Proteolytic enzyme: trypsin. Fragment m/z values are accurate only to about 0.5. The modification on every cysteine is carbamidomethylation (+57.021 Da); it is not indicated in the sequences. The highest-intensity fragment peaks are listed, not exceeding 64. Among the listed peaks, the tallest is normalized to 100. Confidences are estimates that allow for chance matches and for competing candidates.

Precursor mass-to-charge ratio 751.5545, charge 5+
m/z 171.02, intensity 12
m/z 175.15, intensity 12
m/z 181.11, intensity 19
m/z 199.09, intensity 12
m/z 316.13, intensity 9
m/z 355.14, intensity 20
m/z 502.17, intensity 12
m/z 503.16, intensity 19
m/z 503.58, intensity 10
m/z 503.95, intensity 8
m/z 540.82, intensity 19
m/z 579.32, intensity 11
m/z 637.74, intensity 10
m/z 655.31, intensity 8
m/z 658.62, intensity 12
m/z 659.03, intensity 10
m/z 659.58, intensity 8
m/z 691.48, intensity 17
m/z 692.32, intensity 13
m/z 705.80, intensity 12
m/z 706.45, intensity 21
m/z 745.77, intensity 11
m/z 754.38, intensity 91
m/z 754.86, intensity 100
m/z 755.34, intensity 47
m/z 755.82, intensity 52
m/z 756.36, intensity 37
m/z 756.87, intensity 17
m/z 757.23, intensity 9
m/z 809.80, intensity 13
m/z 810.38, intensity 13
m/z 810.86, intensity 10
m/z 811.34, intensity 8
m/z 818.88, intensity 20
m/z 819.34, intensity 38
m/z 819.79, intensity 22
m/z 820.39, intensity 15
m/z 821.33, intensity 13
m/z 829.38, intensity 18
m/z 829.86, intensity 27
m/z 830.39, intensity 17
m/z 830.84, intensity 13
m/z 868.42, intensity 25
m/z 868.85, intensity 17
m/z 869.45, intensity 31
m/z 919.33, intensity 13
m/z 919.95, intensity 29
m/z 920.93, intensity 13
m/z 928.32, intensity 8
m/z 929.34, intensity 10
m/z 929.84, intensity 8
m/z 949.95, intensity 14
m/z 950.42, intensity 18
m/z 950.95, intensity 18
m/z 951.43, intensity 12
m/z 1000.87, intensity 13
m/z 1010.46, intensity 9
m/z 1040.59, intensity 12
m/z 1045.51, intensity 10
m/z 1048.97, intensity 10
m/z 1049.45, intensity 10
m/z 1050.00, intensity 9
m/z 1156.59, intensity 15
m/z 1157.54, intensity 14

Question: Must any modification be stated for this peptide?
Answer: Yes, report oxidation on M4.

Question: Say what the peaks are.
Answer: y1 +R = 175.15, y8 2+ = 540.82, y10 2+ +ND = 655.31, y12 2+ +PT = 754.38, y13 2+ +E = 819.34, y15 2+ +YV = 950.42, y17 2+ +PT = 1048.97, b10 = 1156.59, b14 2+ = 829.38, b16 2+ +PT = 928.32, b12 2+ or b6 = 691.48, b9-H2O or b17 2+ = 1010.46, b10 M+1 = 1157.54

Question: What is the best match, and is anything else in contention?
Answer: KLCM[Oxidation]AALSHQPQEFPTYVEPTNDEICEAFRR (98%)

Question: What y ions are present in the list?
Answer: y1, y8, y10, y12, y13, y15 and y17.

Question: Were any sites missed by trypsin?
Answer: The count is 2, after K1 and R30.

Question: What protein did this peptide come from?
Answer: Vitamin D-binding protein (Gc, P21614), residues 120 to 150.